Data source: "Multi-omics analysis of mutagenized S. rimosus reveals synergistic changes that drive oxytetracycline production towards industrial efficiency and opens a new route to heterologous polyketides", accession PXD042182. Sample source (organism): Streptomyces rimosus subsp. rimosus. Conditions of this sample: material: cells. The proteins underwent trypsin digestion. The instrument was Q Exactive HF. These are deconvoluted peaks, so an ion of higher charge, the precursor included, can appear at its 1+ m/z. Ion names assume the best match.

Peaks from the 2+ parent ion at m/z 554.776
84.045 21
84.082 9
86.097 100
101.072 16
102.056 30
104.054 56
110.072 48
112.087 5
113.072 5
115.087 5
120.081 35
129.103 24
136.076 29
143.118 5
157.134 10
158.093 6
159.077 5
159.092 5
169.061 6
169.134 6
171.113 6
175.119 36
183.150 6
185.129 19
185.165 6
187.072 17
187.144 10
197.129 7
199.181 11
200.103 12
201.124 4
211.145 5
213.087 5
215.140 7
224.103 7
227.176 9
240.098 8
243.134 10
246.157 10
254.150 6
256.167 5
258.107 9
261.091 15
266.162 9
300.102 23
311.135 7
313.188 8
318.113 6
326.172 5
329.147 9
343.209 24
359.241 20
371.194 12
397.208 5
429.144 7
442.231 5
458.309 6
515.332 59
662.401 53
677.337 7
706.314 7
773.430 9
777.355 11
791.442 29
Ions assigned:
175.119	y1
246.157	y2
359.241	y3
458.309	y4
515.332	y5
662.401	y6
791.442	y7
187.072	b2
318.113	b3
158.093	y1-NH3
773.430	y7-H2O
169.061	b2-H2O
300.102	b3-H2O
429.144	b4-H2O
102.056	a1
159.077	a2
157.134	int. LA-CO
185.129	int. LA
261.091	int. ME
84.045	immonium E-H2O
86.097	immonium L/I
104.054	immonium M
112.087	immonium R-NH3
120.081	immonium F
Top hit: EGMEFGVLAR
Est. probability: 99%
Calculated mass: 1107.5383 Da
Share of listed intensity explained: 60%
Measured neutral mass: 1107.537 Da